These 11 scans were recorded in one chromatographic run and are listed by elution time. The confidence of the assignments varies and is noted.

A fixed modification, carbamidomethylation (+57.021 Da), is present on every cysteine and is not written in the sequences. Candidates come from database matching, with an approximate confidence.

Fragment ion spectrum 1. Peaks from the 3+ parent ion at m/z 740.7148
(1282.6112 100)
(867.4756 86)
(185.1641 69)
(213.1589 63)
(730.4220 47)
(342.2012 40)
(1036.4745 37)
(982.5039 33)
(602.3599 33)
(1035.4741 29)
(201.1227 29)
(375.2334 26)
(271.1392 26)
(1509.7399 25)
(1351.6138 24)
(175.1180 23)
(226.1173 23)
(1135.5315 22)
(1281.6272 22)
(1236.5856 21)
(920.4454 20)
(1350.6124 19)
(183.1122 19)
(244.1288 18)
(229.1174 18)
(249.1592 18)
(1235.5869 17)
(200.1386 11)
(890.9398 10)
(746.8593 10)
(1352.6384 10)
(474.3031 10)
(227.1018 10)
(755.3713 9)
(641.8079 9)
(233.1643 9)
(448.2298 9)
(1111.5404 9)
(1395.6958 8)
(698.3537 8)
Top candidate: IVEVNGVNIGNEN[+0.9840]HQQVVTR
How sure: 99%
Modifications: deamidation on N13
Bond coverage: 13 of 19
Order not fixed by the main ion series: I1-V2, V4-V7, G10-N11, V18-T19
Marked peaks: [(175.1180, "y1"), (375.2334, "y3"), (474.3031, "y4"), (602.3599, "y5"), (730.4220, "y6"), (867.4756, "y7"), (982.5039, "y8"), (1111.5404, "y9"), (1282.6112, "y11"), (641.8079, "y11^2+"), (1395.6958, "y12"), (698.3537, "y12^2+"), (1509.7399, "y13"), (755.3713, "y13^2+"), (213.1589, "b2"), (342.2012, "b3"), (746.8593, "y13-NH3^2+"), (185.1641, "a2"), (183.1122, "VT-H2O internal"), (201.1227, "VT internal"), (229.1174, "VE internal"), (271.1392, "VNG internal")]

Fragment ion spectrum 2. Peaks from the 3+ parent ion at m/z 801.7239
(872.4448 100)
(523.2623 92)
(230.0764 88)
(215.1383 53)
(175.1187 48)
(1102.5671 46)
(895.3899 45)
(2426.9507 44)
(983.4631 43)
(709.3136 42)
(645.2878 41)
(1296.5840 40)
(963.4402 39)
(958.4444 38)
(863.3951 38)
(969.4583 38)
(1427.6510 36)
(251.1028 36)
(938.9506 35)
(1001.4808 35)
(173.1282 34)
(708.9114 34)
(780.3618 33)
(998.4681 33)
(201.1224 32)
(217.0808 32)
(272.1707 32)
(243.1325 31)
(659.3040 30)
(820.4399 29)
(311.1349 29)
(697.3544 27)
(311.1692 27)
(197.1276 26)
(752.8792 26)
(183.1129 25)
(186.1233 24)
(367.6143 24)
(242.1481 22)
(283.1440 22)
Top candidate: ELFHPEQLISGKEDAAN[+0.9840]NYAR
How sure: 85%
Modifications: deamidation on N17
Bond coverage: 8 of 20
From protein: TUBA (MEDL_33613, A0A8S3SH29)
Residues: 1088-1108
Organism: Mytilus edulis
Order not fixed by the main ion series: E1-L2, F3-H4, P5-I9, S10-E13, A16-N17, N18-A20
Marked peaks: [(175.1187, "y1"), (523.2623, "y4"), (709.3136, "y6"), (780.3618, "y7"), (895.3899, "y8"), (1296.5840, "y12"), (938.9506, "y17^2+"), (243.1325, "b2"), (311.1349, "y5-NH3^2+"), (752.8792, "y14-H2O^2+"), (998.4681, "y18-H2O^2+"), (863.3951, "b7-H2O"), (215.1383, "a2")]

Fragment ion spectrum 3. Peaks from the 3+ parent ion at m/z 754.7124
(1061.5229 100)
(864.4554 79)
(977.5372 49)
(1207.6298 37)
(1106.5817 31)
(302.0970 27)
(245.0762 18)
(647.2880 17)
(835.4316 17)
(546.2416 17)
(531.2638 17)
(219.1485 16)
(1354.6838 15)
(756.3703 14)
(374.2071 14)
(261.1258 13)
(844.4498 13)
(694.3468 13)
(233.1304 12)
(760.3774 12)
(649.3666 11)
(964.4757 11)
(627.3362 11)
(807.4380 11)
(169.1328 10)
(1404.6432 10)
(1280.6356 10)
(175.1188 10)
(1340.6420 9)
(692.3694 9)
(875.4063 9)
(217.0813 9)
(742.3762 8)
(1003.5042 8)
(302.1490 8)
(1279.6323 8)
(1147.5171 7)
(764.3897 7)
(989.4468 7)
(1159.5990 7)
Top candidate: FVVDLDKNIDINDITPNCR at M+1
How sure: 90%
Modifications: only the fixed ones
Bond coverage: 7 of 18
From protein: PSMC5 (MEDL_56152, A0A8S3UCN0)
Residues: 38-56
Organism: Mytilus edulis
Order not fixed by the main ion series: F1-D10, P16-C18
Marked peaks: [(175.1188, "y1"), (546.2416, "y4"), (647.2880, "y5"), (760.3774, "y6"), (875.4063, "y7"), (989.4468, "y8"), (1159.5990, "b10"), (219.1485, "a2")]

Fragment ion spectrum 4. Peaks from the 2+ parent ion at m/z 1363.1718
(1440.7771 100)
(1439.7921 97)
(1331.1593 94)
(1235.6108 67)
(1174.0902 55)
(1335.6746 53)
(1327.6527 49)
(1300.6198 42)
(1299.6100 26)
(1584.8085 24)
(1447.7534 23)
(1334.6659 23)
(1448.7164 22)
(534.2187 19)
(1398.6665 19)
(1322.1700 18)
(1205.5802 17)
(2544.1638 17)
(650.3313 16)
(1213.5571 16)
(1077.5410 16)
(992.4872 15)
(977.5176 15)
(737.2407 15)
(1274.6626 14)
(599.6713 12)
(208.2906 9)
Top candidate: LTTPTYGDLN[+0.9840]HLVSATM[+15.9949]SGVTTCLR
How sure: 55%
Marked peaks: [(650.3313, "y5"), (1299.6100, "y12"), (1398.6665, "y13"), (1205.5802, "y22^2+"), (1327.6527, "b12"), (1584.8085, "b15"), (1077.5410, "y10-CH4SO"), (1235.6108, "y12-CH4SO")]

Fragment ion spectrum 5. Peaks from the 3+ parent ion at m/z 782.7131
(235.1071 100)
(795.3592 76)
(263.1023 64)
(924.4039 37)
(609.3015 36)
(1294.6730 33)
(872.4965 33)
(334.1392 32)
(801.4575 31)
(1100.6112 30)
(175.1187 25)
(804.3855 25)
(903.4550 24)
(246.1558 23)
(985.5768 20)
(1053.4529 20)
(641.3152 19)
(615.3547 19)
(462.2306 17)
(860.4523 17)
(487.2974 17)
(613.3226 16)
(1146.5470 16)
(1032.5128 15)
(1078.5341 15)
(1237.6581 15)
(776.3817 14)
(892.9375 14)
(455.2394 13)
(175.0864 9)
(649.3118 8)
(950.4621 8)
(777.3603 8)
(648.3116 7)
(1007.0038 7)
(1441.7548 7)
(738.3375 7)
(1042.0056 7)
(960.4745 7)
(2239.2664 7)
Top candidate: DFALNNDNFGHDLASVQALQR at M+1
How sure: 60%
Next best: DFALN[+0.9840]NDNFGHDLASVQALQR (confidence 35%)
The extra dalton could be deamidation or an isotope peak.
From protein: SPTA (MEDL_68691, A0A8S3VPY6)
Residues: 1237-1257
Organism: Mytilus edulis
Marked peaks (best match): [(175.1187, "y1"), (487.2974, "y4"), (615.3547, "y5"), (801.4575, "y7"), (872.4965, "y8"), (985.5768, "y9"), (1100.6112, "y10"), (1237.6581, "y11"), (1294.6730, "y12"), (1441.7548, "y13"), (892.9375, "y16^2+"), (263.1023, "b2"), (334.1392, "b3"), (235.1071, "a2"), (776.3817, "prec-H2O^3+")]

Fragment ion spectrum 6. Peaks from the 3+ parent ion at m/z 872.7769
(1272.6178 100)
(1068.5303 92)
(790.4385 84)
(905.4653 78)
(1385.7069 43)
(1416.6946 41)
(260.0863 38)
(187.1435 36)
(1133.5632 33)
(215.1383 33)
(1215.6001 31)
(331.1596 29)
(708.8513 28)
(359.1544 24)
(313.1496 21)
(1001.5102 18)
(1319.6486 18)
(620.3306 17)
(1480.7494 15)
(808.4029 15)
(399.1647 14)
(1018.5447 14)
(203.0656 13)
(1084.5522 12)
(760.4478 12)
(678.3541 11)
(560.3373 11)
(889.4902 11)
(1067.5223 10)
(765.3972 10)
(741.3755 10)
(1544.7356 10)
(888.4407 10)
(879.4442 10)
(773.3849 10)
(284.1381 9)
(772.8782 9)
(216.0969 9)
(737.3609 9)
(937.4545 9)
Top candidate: NTVTLLTGDGVGPELM[+15.9949]SHVQEVFR at M+1
How sure: 55%
Marked peaks: [(678.3541, "y5"), (1001.5102, "y8"), (1544.7356, "y13"), (772.8782, "y13^2+"), (216.0969, "b2"), (1084.5522, "y9-CH4SO"), (1480.7494, "y13-CH4SO"), (773.3849, "y13^2+ isotope")]

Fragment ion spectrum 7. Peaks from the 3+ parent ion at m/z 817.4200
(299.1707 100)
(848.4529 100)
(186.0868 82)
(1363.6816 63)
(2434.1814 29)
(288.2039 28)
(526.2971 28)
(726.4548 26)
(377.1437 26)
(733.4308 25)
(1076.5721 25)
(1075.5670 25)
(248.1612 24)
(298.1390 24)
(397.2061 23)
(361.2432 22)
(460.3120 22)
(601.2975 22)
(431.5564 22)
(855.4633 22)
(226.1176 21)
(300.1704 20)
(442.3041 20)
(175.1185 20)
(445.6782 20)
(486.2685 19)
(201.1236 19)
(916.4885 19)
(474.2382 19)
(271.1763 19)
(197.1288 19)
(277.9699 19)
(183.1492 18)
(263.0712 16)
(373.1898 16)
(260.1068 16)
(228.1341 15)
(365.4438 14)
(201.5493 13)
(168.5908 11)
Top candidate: NAIAGGIFNDLGSGSNIDLCVITK at M+1
How sure: 90%
Modifications: only the fixed ones
Bond coverage: 8 of 23
From protein: proteasome endopeptidase complex (MEDL_21537, A0A8S3RG78)
Residues: 194-217
Organism: Mytilus edulis
Order not fixed by the main ion series: N1-A2, A4-L11, G12-I17, L19-C20, T23-K24
Marked peaks: [(248.1612, "y2"), (361.2432, "y3"), (460.3120, "y4"), (733.4308, "y6"), (848.4529, "y7"), (1363.6816, "y13"), (186.0868, "b2"), (299.1707, "b3"), (442.3041, "y4-H2O"), (271.1763, "a3"), (228.1341, "NI internal"), (260.1068, "CV internal"), (373.1898, "LCV internal"), (377.1437, "FND internal"), (474.2382, "CVIT internal")]

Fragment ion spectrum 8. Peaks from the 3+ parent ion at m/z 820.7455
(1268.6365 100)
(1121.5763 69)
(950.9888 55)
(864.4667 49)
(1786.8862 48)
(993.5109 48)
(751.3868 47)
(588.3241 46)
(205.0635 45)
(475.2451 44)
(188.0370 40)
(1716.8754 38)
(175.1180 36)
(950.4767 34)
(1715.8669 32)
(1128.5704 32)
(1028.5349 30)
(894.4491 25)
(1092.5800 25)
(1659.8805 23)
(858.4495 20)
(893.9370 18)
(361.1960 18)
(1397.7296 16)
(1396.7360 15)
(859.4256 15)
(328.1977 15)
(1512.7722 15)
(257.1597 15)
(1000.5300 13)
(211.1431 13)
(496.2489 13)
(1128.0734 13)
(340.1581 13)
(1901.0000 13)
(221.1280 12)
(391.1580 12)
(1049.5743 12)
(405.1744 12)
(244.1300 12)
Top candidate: no peptide assigned

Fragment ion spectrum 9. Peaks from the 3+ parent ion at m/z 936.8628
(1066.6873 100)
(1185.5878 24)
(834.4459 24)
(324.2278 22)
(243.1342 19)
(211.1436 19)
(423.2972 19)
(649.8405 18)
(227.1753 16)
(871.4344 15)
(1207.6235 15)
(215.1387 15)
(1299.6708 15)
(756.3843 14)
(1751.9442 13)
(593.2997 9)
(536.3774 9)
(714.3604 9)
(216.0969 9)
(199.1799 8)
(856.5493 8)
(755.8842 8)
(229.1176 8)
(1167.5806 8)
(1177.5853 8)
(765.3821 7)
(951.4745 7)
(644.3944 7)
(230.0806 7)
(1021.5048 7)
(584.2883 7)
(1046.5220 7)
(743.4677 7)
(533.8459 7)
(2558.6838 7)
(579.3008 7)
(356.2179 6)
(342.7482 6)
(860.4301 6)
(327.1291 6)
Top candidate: KAVVDHVSDSFLETNVPLLVLIEAAK at M+1
How sure: 90%
Modifications: none
Bond coverage: 7 of 25
From protein: CTNNA (MEDL_25726, A0A8S3RZT4)
Residues: 295-320
Organism: Mytilus edulis
Order not fixed by the main ion series: K1-F11, T14-V16, P17-L18, L21-K26
Marked peaks: [(644.3944, "y6"), (743.4677, "y7"), (856.5493, "y8"), (1066.6873, "y10"), (533.8459, "y10^2+"), (1185.5878, "b11"), (593.2997, "b11^2+"), (649.8405, "b12^2+"), (714.3604, "b13^2+"), (871.4344, "b16^2+"), (1021.5048, "b10-NH3"), (1167.5806, "b11-H2O"), (584.2883, "b11-H2O^2+"), (755.8842, "b14-H2O^2+"), (199.1799, "LL-CO internal"), (211.1436, "PL internal"), (215.1387, "LE-CO internal"), (216.0969, "TN internal"), (227.1753, "LL internal"), (243.1342, "LE internal"), (324.2278, "PLL internal"), (356.2179, "LIE internal"), (423.2972, "VPLL internal"), (536.3774, "PLLVL internal"), (756.3843, "b14-H2O^2+ isotope")]

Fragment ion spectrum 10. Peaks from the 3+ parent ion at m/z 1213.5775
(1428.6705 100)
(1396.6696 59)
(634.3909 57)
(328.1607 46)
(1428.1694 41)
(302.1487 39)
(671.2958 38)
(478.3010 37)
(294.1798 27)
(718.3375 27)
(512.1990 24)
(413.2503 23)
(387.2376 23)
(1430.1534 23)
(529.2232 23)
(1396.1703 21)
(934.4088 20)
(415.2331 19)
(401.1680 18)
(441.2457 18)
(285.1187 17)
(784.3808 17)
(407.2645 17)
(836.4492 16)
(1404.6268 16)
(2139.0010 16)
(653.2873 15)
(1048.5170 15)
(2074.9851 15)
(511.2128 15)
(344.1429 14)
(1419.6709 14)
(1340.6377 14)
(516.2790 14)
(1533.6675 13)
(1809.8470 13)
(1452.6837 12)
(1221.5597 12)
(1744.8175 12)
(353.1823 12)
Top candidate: AAQGIDDIPFGITSN[+0.9840]TDIFKEYEM[+15.9949]ESDGVALFK
How sure: 65%
Marked peaks: [(294.1798, "y2"), (407.2645, "y3"), (478.3010, "y4"), (634.3909, "y6"), (836.4492, "y8"), (1404.6268, "y12"), (1533.6675, "y13"), (1428.1694, "y25^2+"), (328.1607, "b4"), (441.2457, "b5"), (671.2958, "b7"), (784.3808, "b8"), (1340.6377, "y12-CH4SO"), (1396.1703, "y25-CH4SO^2+"), (653.2873, "b7-H2O"), (413.2503, "a5"), (302.1487, "PFG internal"), (344.1429, "IDD internal"), (401.1680, "GIDD internal"), (415.2331, "IPFG internal"), (516.2790, "PFGIT internal"), (1396.6696, "y25-CH4SO^2+ isotope"), (1428.6705, "y25^2+ isotope")]

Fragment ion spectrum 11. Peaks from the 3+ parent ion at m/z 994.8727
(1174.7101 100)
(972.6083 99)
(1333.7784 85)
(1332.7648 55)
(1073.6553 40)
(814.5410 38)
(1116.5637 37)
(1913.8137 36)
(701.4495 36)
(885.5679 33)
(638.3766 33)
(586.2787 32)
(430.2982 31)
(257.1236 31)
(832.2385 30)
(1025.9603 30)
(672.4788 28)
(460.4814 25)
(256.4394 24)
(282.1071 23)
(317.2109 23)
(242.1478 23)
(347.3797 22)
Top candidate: NAASELTTSQIVTAYVSATTSALVTALGLK at M+1
How sure: 90%
Modifications: none
Bond coverage: 11 of 29
Order not fixed by the main ion series: N1-A3, S4-L6, T7-I11, V12-V16, S17-A18, V24-A26, L27-K30
Marked peaks: [(430.2982, "y4"), (701.4495, "y7"), (814.5410, "y8"), (885.5679, "y9"), (972.6083, "y10"), (1073.6553, "y11"), (1174.7101, "y12"), (1332.7648, "y14"), (257.1236, "b3"), (586.2787, "b6"), (1116.5637, "b11"), (242.1478, "QI internal"), (1333.7784, "y14 isotope")]

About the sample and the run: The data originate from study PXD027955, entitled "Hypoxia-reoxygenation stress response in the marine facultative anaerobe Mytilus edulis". Sample species: Mytilus edulis. Experimental condition: material: digestive gland mitochondria; extract: phosphoprotein enrichment; treatment: normoxic control. Proteolytic enzyme: trypsin. Measurements were performed with Q Exactive as the instrument.